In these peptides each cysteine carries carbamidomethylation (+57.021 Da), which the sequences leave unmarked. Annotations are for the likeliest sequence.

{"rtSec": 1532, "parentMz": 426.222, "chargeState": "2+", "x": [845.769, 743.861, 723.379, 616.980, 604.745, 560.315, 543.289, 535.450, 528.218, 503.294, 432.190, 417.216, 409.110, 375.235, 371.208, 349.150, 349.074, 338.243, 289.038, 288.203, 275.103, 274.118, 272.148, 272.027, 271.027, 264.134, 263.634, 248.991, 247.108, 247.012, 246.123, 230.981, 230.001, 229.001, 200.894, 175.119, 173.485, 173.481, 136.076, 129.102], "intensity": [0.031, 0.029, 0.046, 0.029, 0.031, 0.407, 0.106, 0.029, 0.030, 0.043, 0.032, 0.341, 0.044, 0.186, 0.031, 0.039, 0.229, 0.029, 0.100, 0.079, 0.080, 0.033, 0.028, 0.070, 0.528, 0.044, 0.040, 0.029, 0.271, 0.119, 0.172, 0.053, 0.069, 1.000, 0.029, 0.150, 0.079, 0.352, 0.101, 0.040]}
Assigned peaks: y(1) (175.119); y(2) (288.203); y(3) (375.235); y(4) (503.294); y(5) (560.315); y(6) (723.379); b(3) (349.150); y(5)-NH3 (543.289); y(5)-NH3 2+ (272.148); b(2)-H2O (274.118); b(2)-NH3 (275.103); a(2) (264.134); precursor-H2O 2+ (417.216); immonium Y (136.076)
Best candidate: QYGQSLR
Reliability: 0.99
Elemental formula: C36H58N12O12
Bond coverage: 6 of 6
Species: Chlamydomonas reinhardtii
Measured neutral mass: 850.429 Da
Order not shown by the fragments: none

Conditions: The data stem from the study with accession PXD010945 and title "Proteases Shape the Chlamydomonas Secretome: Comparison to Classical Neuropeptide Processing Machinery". The sample was taken from Chlamydomonas reinhardtii. Sample details: material: soluble secretome of mating gametes; extract: SDS-PAGE gel slice, tryptic digest. Enzyme used for proteolysis: trypsin. MS/MS on Orbitrap Fusion, fragmentation by HCD.